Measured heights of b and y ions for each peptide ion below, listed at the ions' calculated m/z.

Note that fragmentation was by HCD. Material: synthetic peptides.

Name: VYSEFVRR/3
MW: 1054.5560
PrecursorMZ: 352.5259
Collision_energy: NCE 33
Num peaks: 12
175.119 999 y1
215.648 20 y3^2+
263.139 30 b2
289.182 240 y4^2+
331.220 40 y2
353.703 130 y5^2+
397.219 949 y6^2+
430.288 50 y3
478.751 779 y7^2+
577.357 90 y4
706.399 40 y5
793.432 100 y6

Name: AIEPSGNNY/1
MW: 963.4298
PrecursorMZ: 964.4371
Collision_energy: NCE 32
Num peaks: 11
185.128 150 b2
296.124 120 y2
314.171 50 b3
410.167 40 y3
467.188 110 y4
554.221 60 y5
555.277 20 b6
651.273 999 y6
669.320 20 b7
780.316 50 y7
783.363 20 b8

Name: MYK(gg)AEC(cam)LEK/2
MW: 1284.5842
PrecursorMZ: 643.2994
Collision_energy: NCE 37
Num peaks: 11
147.113 270 y1
276.155 200 y2
295.111 80 b2
389.239 130 y3
537.249 270 b3
549.270 390 y4
577.779 80 y8^2+
678.313 310 y5
749.350 999 y6
991.488 480 y7
1154.551 90 y8

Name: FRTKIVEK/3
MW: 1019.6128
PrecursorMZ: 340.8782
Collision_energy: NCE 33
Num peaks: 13
147.113 679 y1
244.658 60 y4^2+
267.163 60 b4^2+
276.155 430 y2
304.177 350 b2
323.705 200 b5^2+
373.240 50 b6^2+
375.224 430 y3
405.224 150 b3
437.279 40 y7^2+
488.308 150 y4
533.319 999 b4
646.404 150 b5